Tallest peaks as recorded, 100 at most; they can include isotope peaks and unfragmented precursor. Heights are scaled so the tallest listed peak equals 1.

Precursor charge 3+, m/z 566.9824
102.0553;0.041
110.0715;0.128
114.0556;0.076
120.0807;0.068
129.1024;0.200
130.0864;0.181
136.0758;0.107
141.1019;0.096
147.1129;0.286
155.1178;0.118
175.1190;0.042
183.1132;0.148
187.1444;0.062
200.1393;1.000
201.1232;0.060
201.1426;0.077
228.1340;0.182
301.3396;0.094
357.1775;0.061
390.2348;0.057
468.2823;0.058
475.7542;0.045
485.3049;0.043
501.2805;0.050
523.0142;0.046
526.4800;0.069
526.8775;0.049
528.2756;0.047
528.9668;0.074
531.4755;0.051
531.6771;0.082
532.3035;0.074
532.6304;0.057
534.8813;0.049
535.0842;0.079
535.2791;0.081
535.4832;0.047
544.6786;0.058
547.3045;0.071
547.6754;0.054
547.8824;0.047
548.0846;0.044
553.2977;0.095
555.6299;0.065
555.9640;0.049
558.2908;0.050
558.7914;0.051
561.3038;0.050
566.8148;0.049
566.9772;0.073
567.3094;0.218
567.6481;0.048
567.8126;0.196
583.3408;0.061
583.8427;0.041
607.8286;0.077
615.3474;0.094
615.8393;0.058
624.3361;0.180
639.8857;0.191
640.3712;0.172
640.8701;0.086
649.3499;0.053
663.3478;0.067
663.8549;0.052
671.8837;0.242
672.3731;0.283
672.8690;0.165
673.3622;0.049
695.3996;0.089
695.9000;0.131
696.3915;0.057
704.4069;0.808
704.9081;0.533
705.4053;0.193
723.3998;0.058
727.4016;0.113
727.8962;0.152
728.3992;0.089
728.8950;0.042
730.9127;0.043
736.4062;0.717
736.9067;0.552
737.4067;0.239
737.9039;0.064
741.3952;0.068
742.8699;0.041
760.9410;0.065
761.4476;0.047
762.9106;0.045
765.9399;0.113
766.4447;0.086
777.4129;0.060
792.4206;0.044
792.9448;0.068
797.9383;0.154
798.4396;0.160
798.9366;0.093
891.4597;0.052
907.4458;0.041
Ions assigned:
- y1+, 147.1129
- y4+, 485.3049
- y10++, 615.3474
- y11++, 671.8837
- y12++, 736.4062
- y13++, 792.9448
- y13+++, 528.9668
- b2+, 228.1340
- b3+, 357.1775
- b6+, 640.3712
- b10++, 607.8286
- y1-H2O+, 129.1024
- y1-NH3+, 130.0864
- y4-NH3+, 468.2823
- y10-CH4SO++, 583.3408
- y11-CH4SO++, 639.8857
- y12-CH4SO++, 704.4069
- y12-H2O++, 727.4016
- y12-NH3++, 727.8962
- b7-CH4SO+, 723.3998
- b11-NH3++, 663.3478
- a2+, 200.1393
- precursor-NH3+++, 561.3038
- Imm-E, 102.0553
- a2+ iso1, 201.1426
- y10-CH4SO++ iso1, 583.8427
- b11-NH3++ iso1, 663.8549
- y12-CH4SO++ iso1, 704.9081
- y12-CH4SO++ iso2, 705.4053
- y12-NH3++ iso1, 728.3992
- y12-NH3++ iso2, 728.8950
- y12++ iso1, 736.9067
- y12++ iso2, 737.4067
- y12++ iso3, 737.9039
Best match: NIELAVM(ox)RRDQPLK
Est. probability: 99%
Alternatives: none
Calculated mass: 1697.9247 Da | Precursor mass error: +0.4 ppm | Matched intensity: 56% | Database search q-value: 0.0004 | Source protein: Proteasome subunit alpha type-7 (Psma7, Q9Z2U0) | Organism: Mus musculus | Observed mass: 1697.925 Da

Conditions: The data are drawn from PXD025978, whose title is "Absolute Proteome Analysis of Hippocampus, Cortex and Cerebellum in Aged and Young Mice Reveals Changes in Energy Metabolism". organism=Mus musculus. Digested with trypsin. MS/MS on Q Exactive HF, fragmentation by HCD.